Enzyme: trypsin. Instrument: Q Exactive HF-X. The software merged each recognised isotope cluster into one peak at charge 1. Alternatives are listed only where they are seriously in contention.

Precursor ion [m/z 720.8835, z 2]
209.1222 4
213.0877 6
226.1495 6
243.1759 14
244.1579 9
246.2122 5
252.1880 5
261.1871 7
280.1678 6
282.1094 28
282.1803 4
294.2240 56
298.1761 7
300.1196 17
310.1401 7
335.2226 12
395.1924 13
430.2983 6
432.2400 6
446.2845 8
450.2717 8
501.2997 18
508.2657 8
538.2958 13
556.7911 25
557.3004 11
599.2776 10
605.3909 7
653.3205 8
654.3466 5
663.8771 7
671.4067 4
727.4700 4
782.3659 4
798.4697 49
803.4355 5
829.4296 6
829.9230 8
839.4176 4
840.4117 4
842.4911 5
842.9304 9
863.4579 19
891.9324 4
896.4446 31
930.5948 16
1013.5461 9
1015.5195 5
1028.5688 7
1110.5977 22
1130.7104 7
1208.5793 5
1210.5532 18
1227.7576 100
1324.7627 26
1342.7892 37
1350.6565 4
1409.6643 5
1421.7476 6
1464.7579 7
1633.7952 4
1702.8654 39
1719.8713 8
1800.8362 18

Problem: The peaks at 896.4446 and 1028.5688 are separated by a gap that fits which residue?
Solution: It works out to 132.1242, which fits lysine (K) with a SILAC label (residue mass 132.1201).

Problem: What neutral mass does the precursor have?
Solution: Computed: 1439.752 Da. Method: (m/z − 1.00728) × 2.

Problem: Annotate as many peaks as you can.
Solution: [(335.2226, "y_3"), (599.2776, "y_5"), (896.4446, "y_8"), (1028.5688, "y_9"), (213.0877, "b_2"), (300.1196, "b_3"), (842.4911, "b_8"), (501.2997, "y_5-H3PO4"), (782.3659, "y_7-NH3"), (798.4697, "y_8-H3PO4"), (930.5948, "y_9-H3PO4"), (1130.7104, "y_11-H3PO4"), (1227.7576, "y_12-H3PO4"), (282.1094, "b_3-H2O"), (395.1924, "b_4-H2O"), (280.1678, "internal PSI-H2O"), (298.1761, "internal PSI"), (430.2983, "internal PSIK[+4.0251]")]

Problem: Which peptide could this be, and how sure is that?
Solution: DPSIK[+4.0251]PVTPS[+79.9663]PSK[+4.0251], 0.90; else DPSIK[+4.0251]PVTPSPS[+79.9663]K[+4.0251], 0.05

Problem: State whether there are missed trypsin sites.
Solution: Zero missed sites.

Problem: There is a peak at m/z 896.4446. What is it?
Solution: It is y_8 at m/z 896.4446: the last 8 residues (PVTPSPSK), charge 1+.

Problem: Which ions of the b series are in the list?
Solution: b2, b3 and b8.

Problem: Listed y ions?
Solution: y3, y5, y8 and y9.